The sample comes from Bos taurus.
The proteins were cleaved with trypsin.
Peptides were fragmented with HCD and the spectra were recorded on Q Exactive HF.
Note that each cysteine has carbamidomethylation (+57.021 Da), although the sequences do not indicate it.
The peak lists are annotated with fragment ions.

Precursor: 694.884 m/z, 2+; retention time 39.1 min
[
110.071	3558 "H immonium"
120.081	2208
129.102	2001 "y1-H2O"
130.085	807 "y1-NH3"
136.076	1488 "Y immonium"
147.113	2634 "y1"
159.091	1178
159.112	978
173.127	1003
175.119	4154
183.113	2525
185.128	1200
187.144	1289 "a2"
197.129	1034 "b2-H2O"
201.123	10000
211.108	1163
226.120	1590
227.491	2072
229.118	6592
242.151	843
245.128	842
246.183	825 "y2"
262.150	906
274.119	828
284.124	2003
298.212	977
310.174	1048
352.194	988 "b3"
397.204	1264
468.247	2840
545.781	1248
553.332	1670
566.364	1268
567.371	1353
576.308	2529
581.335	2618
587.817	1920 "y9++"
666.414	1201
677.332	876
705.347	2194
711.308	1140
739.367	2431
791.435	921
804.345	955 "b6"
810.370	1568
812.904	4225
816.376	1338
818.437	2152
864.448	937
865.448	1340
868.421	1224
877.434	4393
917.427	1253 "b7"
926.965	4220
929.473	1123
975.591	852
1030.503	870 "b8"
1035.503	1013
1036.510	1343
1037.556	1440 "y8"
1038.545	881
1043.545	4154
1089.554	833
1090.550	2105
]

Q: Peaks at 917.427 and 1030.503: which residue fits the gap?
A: The peaks are 113.076 apart, matching leucine or isoleucine (L/I) with residue mass 113.084.

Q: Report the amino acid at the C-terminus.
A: Lysine (K)

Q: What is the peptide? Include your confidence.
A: TLHYECIILVK
Confidence: firm

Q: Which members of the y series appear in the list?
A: y1, y2, y8 and y9.

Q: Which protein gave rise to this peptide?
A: Nudix hydrolase 5 (NUDT5, A0AAA9TPZ1), residues 70 to 80.

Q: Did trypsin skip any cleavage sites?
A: No, none.

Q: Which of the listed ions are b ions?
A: b3, b6, b7 and b8.